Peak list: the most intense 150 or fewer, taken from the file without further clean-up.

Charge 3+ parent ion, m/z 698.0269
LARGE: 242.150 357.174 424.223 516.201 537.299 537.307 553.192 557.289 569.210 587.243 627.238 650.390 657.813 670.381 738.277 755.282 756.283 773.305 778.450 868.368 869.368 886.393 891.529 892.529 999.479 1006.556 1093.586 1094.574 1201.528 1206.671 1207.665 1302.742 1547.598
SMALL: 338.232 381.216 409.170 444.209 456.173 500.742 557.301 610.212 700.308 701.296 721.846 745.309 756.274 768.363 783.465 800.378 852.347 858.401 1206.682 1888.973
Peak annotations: int(LQ) (242.150), int(DLQ) (357.174), y6-NH3^2+ (381.216), y3 (424.223), int(SDLQ) (444.209), b5 (516.201), y4 (537.307), b6 (587.243), b7-NH3 (627.238), y5 (650.390), a8 (745.309), b8-H2O (755.282), b8-NH3 (756.274), b8-H2O isotope (756.283), b8 (773.305), y6 (778.450), a9 (858.401), b9-H2O (868.368), b9-H2O isotope (869.368), b9 (886.393), y7 (891.529), y7 isotope (892.529), b10 (999.479), y8 (1006.556), y9 (1093.586), b12 (1201.528), y10 (1206.671), y10 isotope (1207.665), y11-NH3 (1302.742), y17-H2O (1888.973)
Putative IDs:
* NATDNAGELISDLQLIYNK (confidence 99%)
Mods: none
Formula: C90H146N24O33
Precursor mass error: +5.0 ppm
Intensity explained: 75%
Bonds covered: 11 of 18
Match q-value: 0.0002
Measured neutral mass: 2091.059 Da

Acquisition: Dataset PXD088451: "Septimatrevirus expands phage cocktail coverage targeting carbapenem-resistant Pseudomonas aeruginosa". The protease here was trypsin. The mass spectrometer used for acquisition was timsTOF HT.